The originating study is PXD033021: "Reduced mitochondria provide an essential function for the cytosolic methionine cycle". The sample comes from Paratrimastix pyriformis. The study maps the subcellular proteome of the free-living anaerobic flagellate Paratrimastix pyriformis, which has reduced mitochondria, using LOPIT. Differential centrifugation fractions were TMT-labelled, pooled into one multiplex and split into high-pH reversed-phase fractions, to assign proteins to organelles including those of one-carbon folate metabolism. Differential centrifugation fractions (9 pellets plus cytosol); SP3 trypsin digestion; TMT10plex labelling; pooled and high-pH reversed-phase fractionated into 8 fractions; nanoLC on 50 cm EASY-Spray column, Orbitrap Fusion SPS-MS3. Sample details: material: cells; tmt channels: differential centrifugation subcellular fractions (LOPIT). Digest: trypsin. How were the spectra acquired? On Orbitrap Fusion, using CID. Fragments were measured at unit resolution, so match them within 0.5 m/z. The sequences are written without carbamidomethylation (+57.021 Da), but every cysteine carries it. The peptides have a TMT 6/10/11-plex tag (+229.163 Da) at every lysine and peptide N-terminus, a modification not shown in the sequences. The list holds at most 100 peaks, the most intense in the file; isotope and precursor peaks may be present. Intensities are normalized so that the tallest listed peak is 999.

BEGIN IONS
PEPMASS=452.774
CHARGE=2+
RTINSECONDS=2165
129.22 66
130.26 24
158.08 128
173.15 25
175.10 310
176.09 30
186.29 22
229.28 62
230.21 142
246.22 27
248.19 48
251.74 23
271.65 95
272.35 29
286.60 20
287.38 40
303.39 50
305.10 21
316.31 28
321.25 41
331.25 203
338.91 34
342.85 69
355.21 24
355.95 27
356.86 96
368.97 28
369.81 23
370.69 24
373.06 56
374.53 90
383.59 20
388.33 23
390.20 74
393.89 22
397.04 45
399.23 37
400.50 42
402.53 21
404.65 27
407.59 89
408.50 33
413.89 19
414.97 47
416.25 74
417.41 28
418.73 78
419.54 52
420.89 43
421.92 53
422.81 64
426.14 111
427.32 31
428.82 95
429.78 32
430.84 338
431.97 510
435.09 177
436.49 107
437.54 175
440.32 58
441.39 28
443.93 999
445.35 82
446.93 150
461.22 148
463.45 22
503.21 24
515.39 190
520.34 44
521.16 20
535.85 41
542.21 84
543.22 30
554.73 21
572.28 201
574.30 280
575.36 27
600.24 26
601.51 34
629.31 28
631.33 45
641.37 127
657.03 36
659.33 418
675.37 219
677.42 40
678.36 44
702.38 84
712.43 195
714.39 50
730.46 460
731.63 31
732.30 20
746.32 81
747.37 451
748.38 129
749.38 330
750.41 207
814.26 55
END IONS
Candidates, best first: {"TLASAGR": "65%", "TLASGAR": "20%"}
The peaks leave doubt about the order of one residue pair.
Precursor neutral mass: 903.533 Da
Peak labels (first sequence):
y1 175.10
y4 390.20
y5 461.22
y6 574.30
b1 331.25
b3 515.39
b6 730.46
y1-NH3 158.08
b6-H2O 712.43
a2 416.25
a6 702.38
prec-H2O++ 443.93
y6 isotope 575.36
b6 isotope 731.63